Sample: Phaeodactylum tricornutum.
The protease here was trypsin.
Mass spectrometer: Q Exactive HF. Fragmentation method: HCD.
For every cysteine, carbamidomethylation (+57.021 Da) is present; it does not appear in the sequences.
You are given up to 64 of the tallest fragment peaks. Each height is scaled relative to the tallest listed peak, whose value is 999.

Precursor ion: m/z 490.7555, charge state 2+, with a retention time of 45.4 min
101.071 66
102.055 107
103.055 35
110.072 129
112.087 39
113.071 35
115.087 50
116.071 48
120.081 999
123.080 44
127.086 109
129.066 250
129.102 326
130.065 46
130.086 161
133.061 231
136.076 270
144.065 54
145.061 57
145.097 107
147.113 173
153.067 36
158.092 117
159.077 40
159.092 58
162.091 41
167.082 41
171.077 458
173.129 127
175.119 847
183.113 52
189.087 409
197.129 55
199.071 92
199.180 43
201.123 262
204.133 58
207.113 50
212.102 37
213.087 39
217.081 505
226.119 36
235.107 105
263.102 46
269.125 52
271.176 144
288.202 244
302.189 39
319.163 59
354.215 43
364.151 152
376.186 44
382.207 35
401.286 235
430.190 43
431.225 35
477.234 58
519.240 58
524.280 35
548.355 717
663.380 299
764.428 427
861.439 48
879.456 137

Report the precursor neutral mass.
Mass (neutral) 979.496 Da, computed as (m/z − 1.00728) × 2.

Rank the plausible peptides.
TDTDFIIR
Assignment confidence: 0.99
Not ruled out: n/a

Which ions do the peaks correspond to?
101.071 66 ?
102.055 107 ?
103.055 35 ?
110.072 129 ?
112.087 39 imm R-NH3
113.071 35 ?
115.087 50 ?
116.071 48 ?
120.081 999 imm F
123.080 44 ?
127.086 109 ?
129.066 250 ?
129.102 326 ?
130.065 46 ?
130.086 161 ?
133.061 231 ?
136.076 270 ?
144.065 54 ?
145.061 57 ?
145.097 107 ?
147.113 173 ?
153.067 36 ?
158.092 117 y1-NH3
159.077 40 ?
159.092 58 ?
162.091 41 ?
167.082 41 ?
171.077 458 ?
173.129 127 ?
175.119 847 y1
183.113 52 ?
189.087 409 a2
197.129 55 ?
199.071 92 b2-H2O
199.180 43 ?
201.123 262 ?
204.133 58 ?
207.113 50 ?
212.102 37 ?
213.087 39 ?
217.081 505 b2
226.119 36 ?
235.107 105 int DF-CO
263.102 46 int DF
269.125 52 ?
271.176 144 y2-NH3
288.202 244 y2
302.189 39 ?
319.163 59 ?
354.215 43 ?
364.151 152 int TDF
376.186 44 int DFI
382.207 35 ?
401.286 235 y3
430.190 43 ?
431.225 35 y7-H2O^2
477.234 58 int TDFI
519.240 58 ?
524.280 35 ?
548.355 717 y4
663.380 299 y5
764.428 427 y6
861.439 48 y7-H2O
879.456 137 y7

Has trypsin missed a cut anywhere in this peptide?
The peptide contains none.

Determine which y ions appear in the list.
y1, y2, y3, y4, y5, y6 and y7.

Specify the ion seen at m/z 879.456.
m/z 879.456 represents y7, namely the last 7 residues (DTDFIIR), charge 1+.